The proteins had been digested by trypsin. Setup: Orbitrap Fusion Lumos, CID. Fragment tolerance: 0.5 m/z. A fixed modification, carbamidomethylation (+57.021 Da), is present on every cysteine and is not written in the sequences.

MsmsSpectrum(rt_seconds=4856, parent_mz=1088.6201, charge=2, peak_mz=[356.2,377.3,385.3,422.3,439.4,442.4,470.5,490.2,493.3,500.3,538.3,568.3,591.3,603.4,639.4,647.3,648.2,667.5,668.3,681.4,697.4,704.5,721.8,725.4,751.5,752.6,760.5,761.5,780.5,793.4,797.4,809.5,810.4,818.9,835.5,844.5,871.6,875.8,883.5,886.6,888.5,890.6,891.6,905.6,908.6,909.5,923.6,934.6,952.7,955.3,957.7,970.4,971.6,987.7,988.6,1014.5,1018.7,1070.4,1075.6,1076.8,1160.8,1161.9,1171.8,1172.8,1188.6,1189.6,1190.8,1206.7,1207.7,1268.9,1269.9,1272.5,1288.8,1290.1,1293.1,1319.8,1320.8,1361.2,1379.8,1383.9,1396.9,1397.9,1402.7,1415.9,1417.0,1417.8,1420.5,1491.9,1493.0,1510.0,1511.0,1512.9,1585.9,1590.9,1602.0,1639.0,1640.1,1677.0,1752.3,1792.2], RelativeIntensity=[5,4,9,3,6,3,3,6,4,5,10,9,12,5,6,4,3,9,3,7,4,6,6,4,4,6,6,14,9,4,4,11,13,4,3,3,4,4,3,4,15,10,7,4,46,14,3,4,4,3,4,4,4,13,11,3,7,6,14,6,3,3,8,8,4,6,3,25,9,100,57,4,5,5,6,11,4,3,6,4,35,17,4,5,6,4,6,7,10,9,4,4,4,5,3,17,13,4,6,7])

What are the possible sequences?
- VPDLIELQPALVQIFDPLR	very high, 99%

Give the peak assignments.
385.3 y3; 500.3 y4; 647.3 y5; 760.5 y6; 888.5 y7; 987.7 y8; 1171.8 y10; 1268.9 y11; 1396.9 y12; 1510.0 y13; 1639.0 y14; 538.3 b5; 667.5 b6; 780.5 b7; 908.6 b8; 1288.8 b12; 1417.0 b13; 1677.0 b15; 1792.2 b16; 1379.8 y12-17; 1491.9 y13-18; 1493.0 y13-17; 890.6 b8-18; 1512.9 b14-17; 639.4 a6; 752.6 a7; 668.3 b6 M+1; 909.5 b8 M+1; 1269.9 y11 M+1; 1397.9 y12 M+1; 1417.8 b13 M+1; 1511.0 y13 M+1; 1640.1 y14 M+1

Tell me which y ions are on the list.
y3, y4, y5, y6, y7, y8, y10, y11, y12, y13 and y14.